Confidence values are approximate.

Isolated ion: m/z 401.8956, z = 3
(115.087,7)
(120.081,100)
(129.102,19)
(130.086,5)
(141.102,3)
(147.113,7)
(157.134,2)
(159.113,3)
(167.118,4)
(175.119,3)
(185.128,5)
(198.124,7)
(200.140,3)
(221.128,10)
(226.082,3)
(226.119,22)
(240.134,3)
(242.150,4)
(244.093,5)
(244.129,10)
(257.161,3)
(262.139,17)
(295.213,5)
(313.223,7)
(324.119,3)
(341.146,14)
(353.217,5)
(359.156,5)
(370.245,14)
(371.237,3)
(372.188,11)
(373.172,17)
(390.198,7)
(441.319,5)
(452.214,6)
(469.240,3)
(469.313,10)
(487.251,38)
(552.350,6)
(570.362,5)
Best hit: KAIGVTFPQDK
ID confidence: 0.99
Alternative assignments: nothing close
Modified residues: none
Calculated mass: 1202.6659 Da
Precursor mass error: -0.8 ppm
Matched intensity: 86%
Neutral mass: 1202.665 Da
Explained peaks: 120.08 is imm. F, 129.10 is y1-H2O, 130.09 is y1-NH3, 147.11 is y1, 157.13 is AI-CO internal, 185.13 is AI internal, 198.12 is PQ-CO internal, 200.14 is b2, 226.12 is PQ internal, 242.15 is AIG internal, 244.09 is QD internal, 244.13 is y4++, 262.14 is y2, 295.21 is b3-H2O, 313.22 is b3, 341.15 is PQD internal, 353.22 is b4-NH3, 370.25 is b4, 372.19 is y3-H2O, 373.17 is y3-NH3, 390.20 is y3, 441.32 is a5, 469.24 is y4-H2O, 469.31 is b5, 487.25 is y4, 552.35 is b6-H2O, 570.36 is b6

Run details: Sample conditions: run type: standard. Precursors were fragmented using HCD. Origin: chemical peptide synthesis.